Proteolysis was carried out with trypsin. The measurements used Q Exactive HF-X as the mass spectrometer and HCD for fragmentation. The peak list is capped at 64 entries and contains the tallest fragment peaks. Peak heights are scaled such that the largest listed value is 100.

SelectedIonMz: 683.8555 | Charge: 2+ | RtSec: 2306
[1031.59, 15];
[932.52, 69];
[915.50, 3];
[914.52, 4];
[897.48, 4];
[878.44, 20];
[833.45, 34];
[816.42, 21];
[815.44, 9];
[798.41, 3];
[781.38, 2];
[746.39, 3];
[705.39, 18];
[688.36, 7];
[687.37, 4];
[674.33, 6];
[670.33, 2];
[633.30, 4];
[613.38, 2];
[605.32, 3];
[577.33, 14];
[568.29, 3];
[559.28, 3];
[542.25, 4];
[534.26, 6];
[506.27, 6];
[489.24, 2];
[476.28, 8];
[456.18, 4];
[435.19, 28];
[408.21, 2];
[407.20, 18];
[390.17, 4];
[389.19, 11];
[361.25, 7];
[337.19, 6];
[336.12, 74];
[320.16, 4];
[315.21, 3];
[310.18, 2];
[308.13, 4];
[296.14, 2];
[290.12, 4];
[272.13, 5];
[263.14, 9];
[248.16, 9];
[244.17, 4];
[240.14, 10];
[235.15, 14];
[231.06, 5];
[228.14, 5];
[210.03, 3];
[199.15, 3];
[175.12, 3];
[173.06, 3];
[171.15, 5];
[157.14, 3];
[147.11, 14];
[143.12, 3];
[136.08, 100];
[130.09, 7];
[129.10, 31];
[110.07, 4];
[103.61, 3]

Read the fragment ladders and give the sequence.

The neutral mass of the precursor (m/z 683.8555, 2+) is 1365.696 Da.

y series (read from the C-terminus; start 19.018, water plus a proton):
y1 147.11: +128.09 = K
y2 248.16: +101.05 = T
y3 361.25: +113.09 = L/I
y4 476.28: +115.03 = D
y5 577.33: +101.05 = T
y6 705.39: +128.06 = Q
y7 833.45: +128.06 = Q
y8 932.52: +99.07 = V
y9 1031.59: +99.07 = V
Final y -> MH+: 335.11 = an unassigned stretch

b series, read from the N-terminus, starting from a proton (1.007):
b2 173.06: +172.05 = perhaps D + G (order unknown)
b3 336.12: +163.06 = Y
b4 435.19: +99.07 = V
b5 534.26: +99.07 = V

Result: <172.05>YVVQQTDLTK, incomplete where a mass is shown. Each L may be isoleucine.

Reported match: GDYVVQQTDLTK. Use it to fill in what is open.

GD weighs 172.048, for the gap of 172.05.
Calculated mass 1365.678 Da; observed 1365.696 Da.

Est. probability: 0.99
Ion assignments: 129.10: y1-H2O; 130.09: y1-NH3; 136.08: Imm-Y; 147.11: y1; 171.15: int(VV-CO); 173.06: b2; 199.15: int(VV); 228.14: int(VQ); 235.15: int(YV-CO); 248.16: y2; 263.14: int(YV); 308.13: a3; 336.12: b3; 361.25: y3; 407.20: a4; 435.19: b4; 476.28: y4; 506.27: a5; 534.26: b5; 577.33: y5; 688.36: y6-NH3; 705.39: y6; 815.44: y7-H2O; 816.42: y7-NH3; 833.45: y7; 932.52: y8; 1031.59: y9